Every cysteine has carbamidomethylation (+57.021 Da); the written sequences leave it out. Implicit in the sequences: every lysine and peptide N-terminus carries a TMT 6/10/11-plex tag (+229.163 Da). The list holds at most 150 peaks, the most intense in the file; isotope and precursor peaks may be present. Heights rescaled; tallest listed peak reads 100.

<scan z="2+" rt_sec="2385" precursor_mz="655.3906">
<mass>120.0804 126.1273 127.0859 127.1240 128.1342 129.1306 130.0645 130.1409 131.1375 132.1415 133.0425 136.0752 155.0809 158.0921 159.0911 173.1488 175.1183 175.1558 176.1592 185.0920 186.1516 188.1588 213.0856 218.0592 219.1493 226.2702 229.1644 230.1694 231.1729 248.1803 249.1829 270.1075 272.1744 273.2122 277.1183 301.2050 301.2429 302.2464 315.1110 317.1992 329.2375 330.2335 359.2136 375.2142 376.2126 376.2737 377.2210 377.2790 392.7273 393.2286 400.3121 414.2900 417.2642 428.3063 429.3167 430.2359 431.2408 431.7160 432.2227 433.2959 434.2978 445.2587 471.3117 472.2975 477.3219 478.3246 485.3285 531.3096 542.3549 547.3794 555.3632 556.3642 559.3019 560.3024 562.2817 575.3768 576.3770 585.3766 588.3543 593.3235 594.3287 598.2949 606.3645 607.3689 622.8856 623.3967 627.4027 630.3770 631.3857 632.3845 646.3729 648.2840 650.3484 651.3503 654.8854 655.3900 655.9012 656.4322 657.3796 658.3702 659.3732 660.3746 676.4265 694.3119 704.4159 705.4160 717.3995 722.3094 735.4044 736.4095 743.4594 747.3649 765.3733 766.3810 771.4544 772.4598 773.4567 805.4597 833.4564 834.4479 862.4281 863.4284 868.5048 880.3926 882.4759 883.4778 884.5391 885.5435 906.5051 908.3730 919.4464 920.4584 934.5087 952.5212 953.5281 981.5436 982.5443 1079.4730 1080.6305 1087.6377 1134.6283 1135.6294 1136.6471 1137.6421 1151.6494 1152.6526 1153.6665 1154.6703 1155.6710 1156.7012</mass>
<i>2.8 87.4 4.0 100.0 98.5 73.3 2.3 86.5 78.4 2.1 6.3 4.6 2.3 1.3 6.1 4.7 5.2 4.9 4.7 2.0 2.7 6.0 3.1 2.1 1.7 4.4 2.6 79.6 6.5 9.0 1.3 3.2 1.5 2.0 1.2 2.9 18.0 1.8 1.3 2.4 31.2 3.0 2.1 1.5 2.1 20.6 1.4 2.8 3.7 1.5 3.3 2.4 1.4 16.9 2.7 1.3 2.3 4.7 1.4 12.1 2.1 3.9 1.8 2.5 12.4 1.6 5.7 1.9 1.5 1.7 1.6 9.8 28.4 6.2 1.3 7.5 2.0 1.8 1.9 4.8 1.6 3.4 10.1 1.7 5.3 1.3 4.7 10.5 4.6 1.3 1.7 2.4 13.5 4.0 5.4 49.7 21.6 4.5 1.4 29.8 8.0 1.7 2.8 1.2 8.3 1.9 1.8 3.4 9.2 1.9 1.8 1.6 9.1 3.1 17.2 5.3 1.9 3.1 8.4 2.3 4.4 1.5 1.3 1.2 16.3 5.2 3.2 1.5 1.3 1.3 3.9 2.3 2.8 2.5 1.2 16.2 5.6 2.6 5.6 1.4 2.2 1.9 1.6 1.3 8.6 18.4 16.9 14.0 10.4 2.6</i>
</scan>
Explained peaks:
376.2737 → y1 +K
477.3219 → y2 +T
606.3645 → y3 +Q(+0.98)
735.4044 → y4 +E
882.4759 → y5 +F
981.5436 → y6 +V
329.2375 → b1 +V
428.3063 → b2 +V
575.3768 → b3 +F
704.4159 → b4 +E
833.4564 → b5 +Q(+0.98)
934.5087 → b6 +T
588.3543 → y3-H2O
717.3995 → y4-H2O
301.2429 → a1
400.3121 → a2
547.3794 → a3
805.4597 → a5
906.5051 → a6
655.3900 → precursor++
120.0804 → imm. F
230.1694 → tag ion
126.1273 → reporter
127.1240 → reporter
128.1342 → reporter
129.1306 → reporter
130.1409 → reporter
131.1375 → reporter
132.1415 → reporter isotope
231.1729 → tag ion isotope
302.2464 → a1 isotope
377.2790 → y1 isotope
478.3246 → y2 isotope
576.3770 → b3 isotope
607.3689 → y3 isotope
705.4160 → b4 isotope
736.4095 → y4 isotope
883.4778 → y5 isotope
982.5443 → y6 isotope
Hits: {"VVFEQ(+0.98)TK": 0.99}
PTMs: deamidation on Q5
Molecular formula: C55[13C]8H102N10[15N]2O17
Calculated monoisotopic mass: 1308.7695 Da
Precursor error: -2.2 ppm
Intensity explained: 64%
Backbone bonds with an ion: 6 of 6
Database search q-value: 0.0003
Protein match: Triosephosphate isomerase (TPI1, P60174)
Measured neutral mass: 1308.767 Da
Order taken from the database: none

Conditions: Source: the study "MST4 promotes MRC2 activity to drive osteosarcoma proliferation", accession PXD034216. The sample under study is from Homo sapiens. The peptides result from digestion with trypsin. Instrument = Orbitrap Fusion; fragmentation = HCD.